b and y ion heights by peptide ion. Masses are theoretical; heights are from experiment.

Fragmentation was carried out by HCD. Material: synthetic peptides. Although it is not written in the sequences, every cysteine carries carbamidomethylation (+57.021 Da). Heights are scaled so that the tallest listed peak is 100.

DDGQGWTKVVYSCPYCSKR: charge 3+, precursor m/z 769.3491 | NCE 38
175.12; 78.0 "y1"
231.06; 27.0 "b2"
275.64; 2.0 "y4++"
288.08; 8.0 "b3"
303.21; 5.0 "y2"
357.17; 3.0 "y5++"
390.25; 13.0 "y3"
405.70; 16.0 "y6++"
416.14; 5.0 "b4"
444.70; 3.0 "b8++"
473.16; 7.0 "b5"
485.72; 6.0 "y7++"
550.28; 26.0 "y4"
659.24; 5.0 "b6"
713.34; 25.0 "y5"
760.29; 6.0 "b7"
810.39; 100.0 "y6"
888.38; 3.0 "b8"
970.42; 22.0 "y7"
987.45; 15.0 "b9"
1057.46; 26.0 "y8"
1086.52; 8.0 "b10"
1220.52; 18.0 "y9"
1319.59; 9.0 "y10"
1418.66; 4.0 "y11"

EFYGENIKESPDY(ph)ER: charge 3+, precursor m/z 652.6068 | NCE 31
175.12; 15.0 "y1"
277.12; 22.0 "b2"
380.14; 45.0 "y5++"
423.66; 7.0 "y6++"
547.19; 16.0 "y3"
552.22; 26.0 "y8++"
608.77; 11.0 "y9++"
662.22; 19.0 "y4"
665.79; 25.0 "y10++"
730.31; 15.0 "y11++"
758.82; 100.0 "y12++"
840.35; 74.0 "y13++"
846.30; 49.0 "y6"
913.89; 4.0 "y14++"
975.35; 20.0 "y7"
1103.44; 28.0 "y8"

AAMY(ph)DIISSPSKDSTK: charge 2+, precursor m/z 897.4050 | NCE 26
147.11; 10.0 "y1"
248.16; 5.0 "y2"
274.12; 3.0 "b3"
335.19; 15.0 "y3"
450.22; 9.0 "y4"
517.15; 13.0 "b4"
578.31; 3.0 "y5"
632.18; 27.0 "b5"
745.26; 36.0 "b6"
760.85; 18.0 "y13++"
762.40; 49.0 "y7"
826.37; 44.0 "y14++"
849.43; 37.0 "y8"
858.35; 23.0 "b7"
861.89; 7.0 "y15++"
936.46; 100.0 "y9"
1049.55; 50.0 "y10"
1162.63; 13.0 "y11"
1277.66; 11.0 "y12"
1459.62; 11.0 "b13"
1520.69; 3.0 "y13"

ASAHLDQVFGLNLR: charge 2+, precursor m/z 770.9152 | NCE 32
175.12; 18.0 "y1"
367.17; 68.0 "b4"
402.25; 12.0 "y3"
480.26; 33.0 "b5"
572.35; 22.0 "y5"
595.28; 22.0 "b6"
656.36; 35.0 "y11++"
691.88; 14.0 "y12++"
719.42; 55.0 "y6"
723.34; 12.0 "b7"
818.49; 19.0 "y7"
822.41; 11.0 "b8"
946.55; 48.0 "y8"
1061.57; 100.0 "y9"
1174.66; 100.0 "y10"

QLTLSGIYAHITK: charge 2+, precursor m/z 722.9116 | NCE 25
147.11; 18.2 "y1"
242.15; 68.2 "b2"
248.16; 36.4 "y2"
343.20; 27.3 "b3"
361.24; 13.6 "y3"
456.28; 9.1 "b4"
495.27; 9.1 "y9++"
498.30; 22.7 "y4"
543.31; 9.1 "b5"
551.82; 9.1 "y10++"
569.34; 18.2 "y5"
600.34; 4.5 "b6"
602.34; 22.7 "y11++"
658.88; 4.5 "y12++"
713.42; 9.1 "b7"
732.40; 54.5 "y6"
845.49; 13.6 "y7"
902.51; 77.3 "y8"
989.54; 100.0 "y9"
1084.58; 4.5 "b10"
1102.63; 45.5 "y10"
1197.66; 9.1 "b11"
1203.67; 90.9 "y11"

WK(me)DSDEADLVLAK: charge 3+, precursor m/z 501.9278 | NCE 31
147.11; 25.0 "y1"
218.15; 51.0 "y2"
272.20; 3.0 "y5++"
323.65; 10.0 "b5++"
329.20; 7.0 "b2"
331.23; 71.0 "y3"
365.23; 2.0 "y7++"
388.17; 16.0 "b6++"
423.69; 4.0 "b7++"
430.30; 73.0 "y4"
444.22; 6.0 "b3"
481.20; 8.0 "b8++"
531.26; 6.0 "b4"
537.74; 1.0 "b9++"
543.39; 53.0 "y5"
646.28; 74.0 "b5"
658.41; 100.0 "y6"
729.45; 42.0 "y7"
775.33; 77.0 "b6"
846.36; 11.0 "b7"
858.49; 6.0 "y8"
961.39; 39.0 "b8"
1074.47; 9.0 "b9"
1173.54; 2.0 "b10"

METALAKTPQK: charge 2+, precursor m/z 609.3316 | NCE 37
147.11; 16.0 "y1"
261.09; 61.0 "b2"
275.17; 8.0 "y2"
301.19; 5.0 "y5++"
336.71; 2.0 "y6++"
362.14; 26.0 "b3"
372.22; 100.0 "y3"
393.25; 7.0 "y7++"
428.77; 5.0 "y8++"
433.18; 7.0 "b4"
473.27; 33.0 "y4"
479.29; 5.0 "y9++"
543.81; 2.0 "y10++"
546.26; 2.0 "b5"
601.37; 15.0 "y5"
672.40; 44.0 "y6"
785.49; 31.0 "y7"
846.44; 4.0 "b8"
856.53; 16.0 "y8"
957.57; 19.0 "y9"
1086.62; 5.0 "y10"